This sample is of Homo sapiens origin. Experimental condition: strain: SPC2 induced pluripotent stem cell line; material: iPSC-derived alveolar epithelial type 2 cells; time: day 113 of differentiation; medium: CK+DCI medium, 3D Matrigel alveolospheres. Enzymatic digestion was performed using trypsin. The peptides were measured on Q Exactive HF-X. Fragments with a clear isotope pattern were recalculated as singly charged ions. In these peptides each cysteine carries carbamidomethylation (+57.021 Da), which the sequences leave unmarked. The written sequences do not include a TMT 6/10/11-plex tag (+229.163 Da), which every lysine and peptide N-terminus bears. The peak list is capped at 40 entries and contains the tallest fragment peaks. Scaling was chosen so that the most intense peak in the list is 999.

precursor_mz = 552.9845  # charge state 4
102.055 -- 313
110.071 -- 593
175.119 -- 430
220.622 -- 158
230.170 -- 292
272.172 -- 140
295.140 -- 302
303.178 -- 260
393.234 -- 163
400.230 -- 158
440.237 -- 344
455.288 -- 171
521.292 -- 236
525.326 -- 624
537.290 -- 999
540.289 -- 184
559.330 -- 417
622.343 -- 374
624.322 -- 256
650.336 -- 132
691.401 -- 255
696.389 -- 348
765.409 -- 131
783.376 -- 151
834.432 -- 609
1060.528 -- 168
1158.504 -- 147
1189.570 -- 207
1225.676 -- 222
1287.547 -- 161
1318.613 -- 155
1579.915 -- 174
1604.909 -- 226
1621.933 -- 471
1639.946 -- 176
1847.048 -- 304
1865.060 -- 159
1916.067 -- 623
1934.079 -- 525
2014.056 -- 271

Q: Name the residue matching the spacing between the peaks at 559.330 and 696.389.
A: gap=137.059; residue=histidine (H); residue mass=137.059

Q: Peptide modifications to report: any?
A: Yes, it is modified: phosphorylation on S5 and phosphorylation on S6.

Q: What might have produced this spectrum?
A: LSEHS[+79.9663]S[+79.9663]PEEEASPHQR
Match probability: 0.98

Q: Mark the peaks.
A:
537.29 y4
110.07 imm(H)
175.12 y1
559.33 b3
696.39 b4
440.24 y3
102.06 imm(E)
230.17 intact tag
303.18 y2
624.32 y5
1287.55 b9-H3PO4
220.62 y3^2
1158.50 b8-H3PO4
765.41 b5-H3PO4

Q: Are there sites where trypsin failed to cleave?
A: Zero missed sites.

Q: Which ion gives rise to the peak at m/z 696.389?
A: The peak at m/z 696.389 belongs to b4, i.e. the first 4 residues (LSEH), charge 1+.